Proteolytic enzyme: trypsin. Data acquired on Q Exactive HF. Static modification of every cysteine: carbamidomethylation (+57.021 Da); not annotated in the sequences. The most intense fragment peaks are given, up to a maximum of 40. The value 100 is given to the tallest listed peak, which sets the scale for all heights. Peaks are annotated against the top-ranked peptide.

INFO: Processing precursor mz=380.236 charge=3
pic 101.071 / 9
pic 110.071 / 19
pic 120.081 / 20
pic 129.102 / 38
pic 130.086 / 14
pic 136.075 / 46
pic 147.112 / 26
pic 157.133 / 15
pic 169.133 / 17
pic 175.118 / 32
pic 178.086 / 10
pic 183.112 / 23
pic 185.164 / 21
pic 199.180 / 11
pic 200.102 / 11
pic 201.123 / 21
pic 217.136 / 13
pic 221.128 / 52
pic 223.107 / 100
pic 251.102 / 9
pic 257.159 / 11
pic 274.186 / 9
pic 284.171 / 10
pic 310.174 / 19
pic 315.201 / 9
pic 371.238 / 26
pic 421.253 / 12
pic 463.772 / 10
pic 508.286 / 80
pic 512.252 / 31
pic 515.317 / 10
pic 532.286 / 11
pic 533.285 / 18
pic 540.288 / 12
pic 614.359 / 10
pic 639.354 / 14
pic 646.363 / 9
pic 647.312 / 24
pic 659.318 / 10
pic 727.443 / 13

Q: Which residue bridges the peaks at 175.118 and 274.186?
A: The gap amounts to 99.068; the matching residue is valine (V) at residue mass 99.068.

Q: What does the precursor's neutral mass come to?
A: 1137.686 Da, found by subtracting 1.00728 from the m/z and multiplying the difference by 3.

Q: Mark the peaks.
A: 175.118 = y(1), 274.186 = y(2), 371.238 = y(3), 614.359 = y(5), 727.443 = y(6), 463.772 = y(8)^2, 257.159 = y(2)-NH3, 185.164 = a(2), 101.071 = Q immonium

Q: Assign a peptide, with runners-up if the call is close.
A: VIAQIKDPVR, probability 0.99

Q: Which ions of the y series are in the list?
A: y1, y2, y3, y5, y6 and y8.

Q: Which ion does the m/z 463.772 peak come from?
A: Peak m/z 463.772 -> y(8)^2: the last 8 residues (AQIKDPVR), charge 2+.